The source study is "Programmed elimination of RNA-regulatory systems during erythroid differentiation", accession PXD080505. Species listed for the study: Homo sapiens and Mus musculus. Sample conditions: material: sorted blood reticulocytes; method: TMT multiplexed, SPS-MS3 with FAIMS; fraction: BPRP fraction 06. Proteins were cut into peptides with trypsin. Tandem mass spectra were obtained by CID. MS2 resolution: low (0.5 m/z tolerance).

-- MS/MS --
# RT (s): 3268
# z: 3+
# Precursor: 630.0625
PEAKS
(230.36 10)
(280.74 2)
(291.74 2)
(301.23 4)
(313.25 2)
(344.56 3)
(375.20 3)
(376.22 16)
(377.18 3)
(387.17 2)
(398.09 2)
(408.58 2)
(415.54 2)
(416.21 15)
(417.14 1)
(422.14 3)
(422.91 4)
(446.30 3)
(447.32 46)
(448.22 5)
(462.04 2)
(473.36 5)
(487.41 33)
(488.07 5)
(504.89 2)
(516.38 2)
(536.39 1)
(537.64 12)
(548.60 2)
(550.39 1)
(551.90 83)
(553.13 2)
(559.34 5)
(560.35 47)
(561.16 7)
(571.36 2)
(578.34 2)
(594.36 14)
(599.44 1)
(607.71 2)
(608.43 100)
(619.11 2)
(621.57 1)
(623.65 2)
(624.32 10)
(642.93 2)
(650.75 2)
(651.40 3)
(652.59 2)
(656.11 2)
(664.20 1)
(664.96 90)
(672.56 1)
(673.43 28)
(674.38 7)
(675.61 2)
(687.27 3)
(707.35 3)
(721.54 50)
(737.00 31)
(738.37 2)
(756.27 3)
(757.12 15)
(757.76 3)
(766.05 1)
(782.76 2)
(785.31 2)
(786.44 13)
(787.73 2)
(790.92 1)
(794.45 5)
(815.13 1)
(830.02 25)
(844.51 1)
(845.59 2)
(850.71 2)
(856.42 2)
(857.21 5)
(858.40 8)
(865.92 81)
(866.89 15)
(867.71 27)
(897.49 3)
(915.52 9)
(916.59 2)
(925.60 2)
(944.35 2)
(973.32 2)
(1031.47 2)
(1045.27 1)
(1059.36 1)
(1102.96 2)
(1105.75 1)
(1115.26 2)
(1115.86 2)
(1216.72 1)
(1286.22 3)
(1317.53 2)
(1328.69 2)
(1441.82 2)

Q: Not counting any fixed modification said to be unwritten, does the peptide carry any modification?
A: Affirmative: a TMT 6/10/11-plex tag on the N-terminus, a TMT 6/10/11-plex tag on K3 and a TMT 6/10/11-plex tag on K11.

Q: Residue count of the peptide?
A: Number of residues: 11.

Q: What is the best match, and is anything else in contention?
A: (tmt)-ADK(tmt)AEEIIIAK(tmt)
Posterior probability: 99%
Runners-up: nothing close

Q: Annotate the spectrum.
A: 301.23 b1 | 376.22 y1 | 377.18 y1 isotope | 387.17 b3^2 | 416.21 b2 | 417.14 b2 isotope | 422.91 b4^2 | 447.32 y2 | 448.22 y2 isotope | 487.41 b5^2 | 551.90 b6^2 | 560.35 y3 | 561.16 y3 isotope | 608.43 b7^2 | 624.32 prec-H2O^3 | 664.96 b8^2 | 673.43 y4 | 674.38 y4 isotope | 721.54 b9^2 | 737.00 y9^2 | 757.12 b10^2 | 786.44 y5 | 794.45 y10^2 | 915.52 y6 | 916.59 y6 isotope | 1328.69 b8 | 1441.82 b9

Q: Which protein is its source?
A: Tubulin-specific chaperone E (Tbce, Q8CIV8, Mus musculus), residues 348 to 358.

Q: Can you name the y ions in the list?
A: y1, y2, y3, y4, y5, y6, y9 and y10.

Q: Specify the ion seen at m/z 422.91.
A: The m/z 422.91 peak is b4^2, meaning the first 4 residues (ADKA), charge 2+.

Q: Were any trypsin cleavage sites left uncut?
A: 1, C-terminal to K3.